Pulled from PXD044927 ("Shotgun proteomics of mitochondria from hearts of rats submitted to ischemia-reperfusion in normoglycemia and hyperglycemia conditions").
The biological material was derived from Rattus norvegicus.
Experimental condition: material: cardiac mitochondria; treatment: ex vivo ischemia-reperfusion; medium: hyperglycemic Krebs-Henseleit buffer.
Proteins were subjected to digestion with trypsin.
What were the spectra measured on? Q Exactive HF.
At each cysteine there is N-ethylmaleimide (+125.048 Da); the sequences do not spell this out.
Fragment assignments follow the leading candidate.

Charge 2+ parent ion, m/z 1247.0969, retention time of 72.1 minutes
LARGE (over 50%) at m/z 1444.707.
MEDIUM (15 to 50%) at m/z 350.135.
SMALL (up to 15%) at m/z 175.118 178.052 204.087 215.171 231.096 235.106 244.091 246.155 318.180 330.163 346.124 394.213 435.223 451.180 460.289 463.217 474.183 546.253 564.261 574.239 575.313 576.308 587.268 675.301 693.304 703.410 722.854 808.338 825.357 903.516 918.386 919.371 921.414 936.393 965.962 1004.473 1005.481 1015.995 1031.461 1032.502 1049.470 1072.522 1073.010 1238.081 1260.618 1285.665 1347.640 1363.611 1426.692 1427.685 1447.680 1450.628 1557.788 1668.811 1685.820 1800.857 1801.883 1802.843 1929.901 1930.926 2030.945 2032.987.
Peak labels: 175.118 = y1+ +R; 246.155 = y2+ +A; 460.289 = y4+ +TI; 575.313 = y5+ +D; 703.410 = y6+ +K; 903.516 = y8+ +SL; 1260.618 = y10+ +CE; 1347.640 = y11+ +S; 1444.707 = y12+ +P; 722.854 = y12++; 1557.788 = y13+ +L; 1685.820 = y14+ +Q; 1800.857 = y15+ +D; 1929.901 = y16+ +E; 2030.945 = y17+ +T; 1015.995 = y17++; 1072.522 = y18++ +L; 235.106 = b2+ +YA; 350.135 = b3+ +D; 463.217 = b4+ +L; 564.261 = b5+ +T; 693.304 = b6+ +E; 808.338 = b7+ +D; 936.393 = b8+ +Q; 1049.470 = b9+ +L; 1426.692 = y12-H2O+; 1427.685 = y12-NH3+; 1668.811 = y14-NH3+; 546.253 = b5-H2O+; 675.301 = b6-H2O+; 918.386 = b8-H2O+; 919.371 = b8-NH3+; 1031.461 = b9-H2O+; 435.223 = a4+; 1238.081 = parent-H2O++; 231.096 = internal TE; 244.091 = internal DQ; 330.163 = internal DLT; 346.124 = internal TED; 474.183 = internal TEDQ
What it could be:
1. YADLTEDQLPSCESLKDTIAR (prob. 0.99)
Precursor mass error: +2.1 ppm
Share of listed intensity explained: 80%
Cleavages seen: 16 of 20
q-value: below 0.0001
Protein: Phosphoglycerate mutase 1 (Pgam1, P25113)
Organism: Rattus norvegicus
Measured neutral mass: 2492.179 Da